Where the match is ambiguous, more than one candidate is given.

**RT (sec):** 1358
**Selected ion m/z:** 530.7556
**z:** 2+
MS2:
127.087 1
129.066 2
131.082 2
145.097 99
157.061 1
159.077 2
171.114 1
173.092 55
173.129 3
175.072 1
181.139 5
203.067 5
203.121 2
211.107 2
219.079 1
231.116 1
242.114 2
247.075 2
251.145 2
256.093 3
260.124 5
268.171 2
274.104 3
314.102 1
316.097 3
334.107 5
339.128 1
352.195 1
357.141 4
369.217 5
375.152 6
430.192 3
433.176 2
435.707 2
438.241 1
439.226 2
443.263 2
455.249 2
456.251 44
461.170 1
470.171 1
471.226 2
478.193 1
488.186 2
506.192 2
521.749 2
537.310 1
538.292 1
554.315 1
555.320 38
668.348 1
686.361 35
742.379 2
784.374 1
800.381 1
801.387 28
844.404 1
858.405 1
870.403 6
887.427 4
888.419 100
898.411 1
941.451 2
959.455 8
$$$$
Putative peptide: TASDMVSTSR[Label:13C(6)]
Estimated probability: 99%
Elemental formula: C34[13C]6H71N13O18S
Calculated monoisotopic mass: 1059.4962 Da
Error: +0.4 ppm
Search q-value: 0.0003
Precursor neutral mass: 1059.497 Da
Marked peaks:
ion	m/z
AS-CO internal	131.082
a(2)+	145.097
AS internal	159.077
b(2)+	173.092
SD-CO internal	175.072
y(1)+	181.139
SD internal	203.067
MV-CO internal	203.121
DM-CO internal	219.079
MV internal	231.116
b(3)-H2O+	242.114
DM internal	247.075
y(2)-NH3+	251.145
ASD-H2O internal	256.093
b(3)+	260.124
y(2)+	268.171
ASD internal	274.104
SDM-H2O internal	316.097
SDM internal	334.107
y(3)-NH3+	352.195
b(4)-H2O+	357.141
y(3)+	369.217
b(4)+	375.152
SDMV internal	433.176
y(8)-H2O++	435.707
y(4)-H2O+	438.241
y(4)-NH3+	439.226
y(4)+	456.251
y(9)-H2O++	471.226
b(5)-H2O+	488.186
b(5)+	506.192
precursor-H2O++	521.749
y(5)-H2O+	537.310
y(5)-NH3+	538.292
y(5)+	555.320
y(6)-H2O+	668.348
y(6)+	686.361
y(7)+	801.387
y(8)-H2O+	870.403
y(8)+	888.419
y(9)-H2O+	941.451
y(9)+	959.455

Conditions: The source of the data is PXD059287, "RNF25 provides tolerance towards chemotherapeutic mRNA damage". The origin of the sample is Homo sapiens. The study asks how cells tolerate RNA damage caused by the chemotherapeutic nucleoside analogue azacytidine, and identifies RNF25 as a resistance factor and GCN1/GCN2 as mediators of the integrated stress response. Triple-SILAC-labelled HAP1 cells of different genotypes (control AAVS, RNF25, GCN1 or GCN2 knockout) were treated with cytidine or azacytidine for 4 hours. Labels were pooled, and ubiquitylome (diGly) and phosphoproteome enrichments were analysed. The sample: strain: HAP1; material: cells; dose: 5 µM; time: 4 hours; extract: diGly (ubiquitin remnant) peptide enrichment. The proteins underwent trypsin digestion. Which instrument and fragmentation? Q Exactive Plus and HCD.